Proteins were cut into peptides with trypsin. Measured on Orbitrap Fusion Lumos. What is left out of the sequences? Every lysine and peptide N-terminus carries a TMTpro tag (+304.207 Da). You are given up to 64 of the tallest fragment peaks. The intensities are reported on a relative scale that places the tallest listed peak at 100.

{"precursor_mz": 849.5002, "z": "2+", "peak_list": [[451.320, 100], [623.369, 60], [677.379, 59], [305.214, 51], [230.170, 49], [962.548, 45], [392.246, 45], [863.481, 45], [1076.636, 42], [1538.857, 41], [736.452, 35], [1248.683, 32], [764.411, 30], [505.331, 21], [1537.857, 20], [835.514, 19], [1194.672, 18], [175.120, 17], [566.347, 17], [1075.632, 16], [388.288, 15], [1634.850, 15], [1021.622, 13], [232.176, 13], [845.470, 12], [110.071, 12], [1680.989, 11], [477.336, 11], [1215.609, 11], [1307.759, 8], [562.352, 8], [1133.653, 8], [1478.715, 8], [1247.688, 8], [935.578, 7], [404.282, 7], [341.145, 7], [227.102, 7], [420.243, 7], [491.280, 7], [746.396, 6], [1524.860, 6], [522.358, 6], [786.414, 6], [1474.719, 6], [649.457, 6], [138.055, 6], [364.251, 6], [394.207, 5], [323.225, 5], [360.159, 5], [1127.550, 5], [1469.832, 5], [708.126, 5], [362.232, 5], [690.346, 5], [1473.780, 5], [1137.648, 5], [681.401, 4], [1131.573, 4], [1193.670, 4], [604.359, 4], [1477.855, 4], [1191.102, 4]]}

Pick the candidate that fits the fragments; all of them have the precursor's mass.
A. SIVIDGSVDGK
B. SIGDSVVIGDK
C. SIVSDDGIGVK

The peptide is SIGDSVVIGDK (B).

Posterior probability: 99%
Explained peaks:
mz,ion
451.320,y1
623.369,y3
677.379,b4
305.214,intact tag
962.548,b7
392.246,b1
863.481,b6
736.452,y4
764.411,b5
505.331,b2
835.514,y5
566.347,y2
1075.632,b8
1021.622,y7
845.470,b6-H2O
477.336,a2
562.352,b3
1247.688,b10
746.396,b5-H2O
364.251,a1
1193.670,y9